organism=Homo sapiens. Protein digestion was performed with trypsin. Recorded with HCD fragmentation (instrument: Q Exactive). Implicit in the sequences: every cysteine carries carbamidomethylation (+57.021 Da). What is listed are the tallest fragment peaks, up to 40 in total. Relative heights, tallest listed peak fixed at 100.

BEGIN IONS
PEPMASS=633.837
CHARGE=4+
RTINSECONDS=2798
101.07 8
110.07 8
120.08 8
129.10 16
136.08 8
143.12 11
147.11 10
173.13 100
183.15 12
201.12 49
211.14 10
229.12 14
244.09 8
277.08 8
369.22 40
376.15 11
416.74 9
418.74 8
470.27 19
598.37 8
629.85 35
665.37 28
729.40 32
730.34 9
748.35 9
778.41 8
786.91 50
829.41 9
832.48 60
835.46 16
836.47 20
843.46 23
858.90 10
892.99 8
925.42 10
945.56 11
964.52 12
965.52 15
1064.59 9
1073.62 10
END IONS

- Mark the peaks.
  369.22 y3 +PPR; 470.27 y4 +T; 598.37 y5 +K; 832.48 y7 +PH; 416.74 y7 2+; 945.56 y8 +L; 1073.62 y9 +Q; 629.85 y11 2+ +GQ; 665.37 y12 2+ +A; 729.40 y14 2+ +GA; 786.91 y15 2+ +D; 843.46 y16 2+ +I; 892.99 y17 2+ +V; 201.12 b2 +SI; 748.35 b7; 778.41 y15-NH3 2+; 730.34 b7-H2O; 829.41 b8-H2O; 173.13 a2; 183.15 internal LP-CO; 211.14 internal LP; 229.12 internal VE; 244.09 internal DGA; 277.08 internal EM[+15.9949]; 376.15 internal VEM[+15.9949]; 101.07 imm Q; 110.07 imm H

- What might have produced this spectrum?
  SIATVEM[+15.9949]VIDGAAGQQLPHKTPPR
Chance of being right: 99%
Alternative assignments: -

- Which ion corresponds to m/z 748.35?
  For m/z 748.35, the assignment is b7: the first 7 residues (SIATVEM), charge 1+.

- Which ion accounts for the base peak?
  The peak at m/z 173.13 belongs to a2, i.e. the first 2 residues (SI), charge 1+, minus CO.

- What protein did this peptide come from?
  Titin (TTN, Q8WZ42), residues 233 to 256.